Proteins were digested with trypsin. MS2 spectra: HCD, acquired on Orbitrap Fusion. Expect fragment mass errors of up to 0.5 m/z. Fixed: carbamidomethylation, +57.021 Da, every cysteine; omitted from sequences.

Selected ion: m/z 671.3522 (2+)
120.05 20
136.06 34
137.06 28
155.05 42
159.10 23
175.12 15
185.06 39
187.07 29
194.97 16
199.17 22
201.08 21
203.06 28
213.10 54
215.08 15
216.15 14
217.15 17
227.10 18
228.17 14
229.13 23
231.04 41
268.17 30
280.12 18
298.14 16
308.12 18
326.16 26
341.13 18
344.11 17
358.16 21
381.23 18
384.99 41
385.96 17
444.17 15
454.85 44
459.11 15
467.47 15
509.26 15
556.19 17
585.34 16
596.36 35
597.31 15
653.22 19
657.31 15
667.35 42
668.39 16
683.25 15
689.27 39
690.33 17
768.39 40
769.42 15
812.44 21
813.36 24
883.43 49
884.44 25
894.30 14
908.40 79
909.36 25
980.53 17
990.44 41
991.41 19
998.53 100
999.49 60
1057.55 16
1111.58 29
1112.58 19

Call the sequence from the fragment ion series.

For the precursor at m/z 671.3522 in charge state 2+, the neutral mass is 1340.690 Da.

The y series is read from the C-terminus and starts from water plus a proton (19.018):
y 155.05: +136.03 = unidentified residues
y 268.17: +113.12 = L/I
y 381.23: +113.06 = L/I
y 509.26: +128.03 = K/Q
y 596.36: +87.10 = S
y 667.35: +70.99 = A
y 768.39: +101.04 = T
y 883.43: +115.04 = D
y 998.53: +115.10 = D
y 1111.58: +113.05 = L/I
MH+ exceeds the last y ion by 230.12, corresponding to a gap consistent with D + D, or E + T, or M + V

b series (read from the N-terminus; start 1.007, a proton):
b2 231.04: +230.03 = a gap consistent with D + D, or E + T, or M + V
b3 344.11: +113.07 = L/I
b4 459.11: +115.00 = D

That gives {230.03}LDDTAS(K/Q)LL{136.03}; these steps do not settle the rest. Leu and Ile weigh the same, so both are written L.

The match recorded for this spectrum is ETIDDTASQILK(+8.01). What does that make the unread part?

The gap of 230.03 is ET, calculated 230.090.
The gap of 136.03 is K(+8.01), calculated 136.109.
Its calculated mass is 1340.691 Da, and the precursor gives 1340.690.

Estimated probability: 99%
Peak assignments: y1 (155.05), a2 (203.06), b2-H2O (213.10), b2 (231.04), y2 (268.17), b3-H2O (326.16), b3 (344.11), y3 (381.23), y7^2 (384.99), b4 (459.11), y4 (509.26), b5-H2O (556.19), y5 (596.36), y5 M+1 (597.31), b6-H2O (657.31), y6 (667.35), y6 M+1 (668.39), y7 (768.39), y7 M+1 (769.42), y8 (883.43), y8 M+1 (884.44), y9 (998.53), y9 M+1 (999.49), y10 (1111.58), y10 M+1 (1112.58)